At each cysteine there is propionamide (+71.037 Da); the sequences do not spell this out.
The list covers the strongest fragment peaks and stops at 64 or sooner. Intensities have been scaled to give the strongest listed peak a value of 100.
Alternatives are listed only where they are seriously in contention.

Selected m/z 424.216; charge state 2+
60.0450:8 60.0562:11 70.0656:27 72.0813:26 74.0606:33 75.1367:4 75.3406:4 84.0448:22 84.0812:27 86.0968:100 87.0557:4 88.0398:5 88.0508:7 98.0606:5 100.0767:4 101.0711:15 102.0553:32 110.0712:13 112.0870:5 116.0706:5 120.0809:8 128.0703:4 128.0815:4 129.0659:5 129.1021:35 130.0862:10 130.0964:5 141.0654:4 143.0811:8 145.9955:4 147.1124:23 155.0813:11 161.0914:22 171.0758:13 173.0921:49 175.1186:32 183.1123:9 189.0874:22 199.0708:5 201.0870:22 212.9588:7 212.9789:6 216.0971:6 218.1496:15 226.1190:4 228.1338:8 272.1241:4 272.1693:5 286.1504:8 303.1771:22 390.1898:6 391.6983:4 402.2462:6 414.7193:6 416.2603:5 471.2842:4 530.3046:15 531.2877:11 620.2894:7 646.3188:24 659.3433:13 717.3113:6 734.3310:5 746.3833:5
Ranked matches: {"TSENIQR": 0.99}
PTMs: none
Explained intensity: 44%
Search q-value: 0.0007
Protein match: Ras GTPase-activating protein 1 (RASA1, P09851)
Position in protein: 389-395
Stretches of unproven order: none
Matched peaks: 60.0450 is immonium S | 74.0606 is a1 | 84.0448 is immonium E-H2O | 86.0968 is immonium L/I | 87.0557 is immonium N | 101.0711 is immonium Q | 102.0553 is immonium E | 112.0870 is immonium R-NH3 | 161.0914 is a2 | 171.0758 is b2-H2O | 175.1186 is y1 | 189.0874 is b2 | 286.1504 is y2-NH3 | 303.1771 is y2 | 416.2603 is y3 | 530.3046 is y4 | 659.3433 is y5 | 746.3833 is y6

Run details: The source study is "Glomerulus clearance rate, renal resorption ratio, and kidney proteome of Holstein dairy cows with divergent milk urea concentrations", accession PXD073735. The analysed material came from Bos taurus. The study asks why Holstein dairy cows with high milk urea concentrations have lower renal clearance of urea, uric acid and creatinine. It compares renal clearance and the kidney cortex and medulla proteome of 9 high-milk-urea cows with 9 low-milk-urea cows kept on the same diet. Recorded for this sample: strain: German Holstein; material: kidney cortex and medulla; medium: total mixed ration, 15% crude protein. Proteins were subjected to digestion with trypsin. Acquisition was done on Q Exactive HF.